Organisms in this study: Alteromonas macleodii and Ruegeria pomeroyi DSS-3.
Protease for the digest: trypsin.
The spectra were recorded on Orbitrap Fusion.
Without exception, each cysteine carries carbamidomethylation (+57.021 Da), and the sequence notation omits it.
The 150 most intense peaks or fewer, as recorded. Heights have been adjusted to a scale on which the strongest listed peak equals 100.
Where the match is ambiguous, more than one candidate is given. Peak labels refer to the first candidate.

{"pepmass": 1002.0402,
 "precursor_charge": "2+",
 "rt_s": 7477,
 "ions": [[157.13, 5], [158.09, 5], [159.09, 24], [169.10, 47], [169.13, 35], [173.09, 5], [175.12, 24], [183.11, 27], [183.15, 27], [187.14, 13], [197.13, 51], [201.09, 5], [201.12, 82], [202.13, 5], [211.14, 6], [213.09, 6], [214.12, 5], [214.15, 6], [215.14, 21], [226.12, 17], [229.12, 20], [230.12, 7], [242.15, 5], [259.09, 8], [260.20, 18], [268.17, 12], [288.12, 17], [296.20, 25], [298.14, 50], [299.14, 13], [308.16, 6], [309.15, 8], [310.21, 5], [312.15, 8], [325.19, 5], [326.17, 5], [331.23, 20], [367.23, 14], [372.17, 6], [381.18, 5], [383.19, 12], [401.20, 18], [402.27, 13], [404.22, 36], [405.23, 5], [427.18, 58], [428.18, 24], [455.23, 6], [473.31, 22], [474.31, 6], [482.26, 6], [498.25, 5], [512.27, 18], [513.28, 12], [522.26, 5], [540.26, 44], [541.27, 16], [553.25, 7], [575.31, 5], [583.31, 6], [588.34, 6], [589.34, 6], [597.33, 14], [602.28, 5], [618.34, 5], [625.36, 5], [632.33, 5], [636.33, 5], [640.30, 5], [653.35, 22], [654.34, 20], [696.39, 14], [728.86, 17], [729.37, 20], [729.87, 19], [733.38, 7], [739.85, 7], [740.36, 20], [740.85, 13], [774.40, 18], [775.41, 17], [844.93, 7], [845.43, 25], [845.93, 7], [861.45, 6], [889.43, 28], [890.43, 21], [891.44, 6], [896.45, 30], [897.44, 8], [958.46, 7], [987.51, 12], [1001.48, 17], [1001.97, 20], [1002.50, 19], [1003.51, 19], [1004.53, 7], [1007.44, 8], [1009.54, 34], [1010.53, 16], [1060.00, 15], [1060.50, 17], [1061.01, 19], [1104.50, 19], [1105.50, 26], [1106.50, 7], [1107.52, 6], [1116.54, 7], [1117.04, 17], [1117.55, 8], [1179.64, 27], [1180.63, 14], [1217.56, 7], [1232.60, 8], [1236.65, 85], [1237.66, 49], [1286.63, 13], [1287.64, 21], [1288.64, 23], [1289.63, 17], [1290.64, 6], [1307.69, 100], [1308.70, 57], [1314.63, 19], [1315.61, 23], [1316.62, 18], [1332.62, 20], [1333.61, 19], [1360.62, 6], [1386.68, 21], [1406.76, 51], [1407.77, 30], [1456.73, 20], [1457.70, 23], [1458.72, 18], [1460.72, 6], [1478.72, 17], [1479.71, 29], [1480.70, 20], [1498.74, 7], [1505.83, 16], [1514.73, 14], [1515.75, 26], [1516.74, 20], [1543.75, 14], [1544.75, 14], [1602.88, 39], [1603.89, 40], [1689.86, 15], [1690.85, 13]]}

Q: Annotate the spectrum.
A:
mz,ion
175.12,y1 +R
404.22,y4 +SAA
632.33,y6 +LD
733.38,y7 +T
896.45,y8 +Y
1009.54,y9 +I
1179.64,y11 +GL
1236.65,y12 +G
1307.69,y13 +A
1406.76,y14 +V
1505.83,y15 +V
1602.88,y16 +P
215.14,b2 +IT
401.20,b4 +AD
498.25,b5 +P
597.33,b6 +V
696.39,b7 +V
158.09,y1-NH3
197.13,b2-H2O
268.17,b3-H2O
383.19,b4-H2O
187.14,a2
288.12,int(TAD)
296.20,int(PVV)
312.15,int(DPV)
367.23,int(PVVA)
405.23,y4+i
1010.53,y9+i
1237.66,y12+i
1308.70,y13+i
1407.77,y14+i
1603.89,y16+i

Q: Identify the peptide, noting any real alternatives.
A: ITADPVVAGGLIYTLDSAAR
P(correct): 99%
Lower-ranked matches: -

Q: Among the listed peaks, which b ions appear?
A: b2, b4, b5, b6 and b7.

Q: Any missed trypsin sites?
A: There are none.

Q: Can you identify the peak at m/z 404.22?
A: The ion y4 accounts for m/z 404.22: the last 4 residues (SAAR), charge 1+.

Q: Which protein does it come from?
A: PQQ enzyme repeat family protein (SPO2329, Q5LR03, Ruegeria pomeroyi), residues 89 to 108.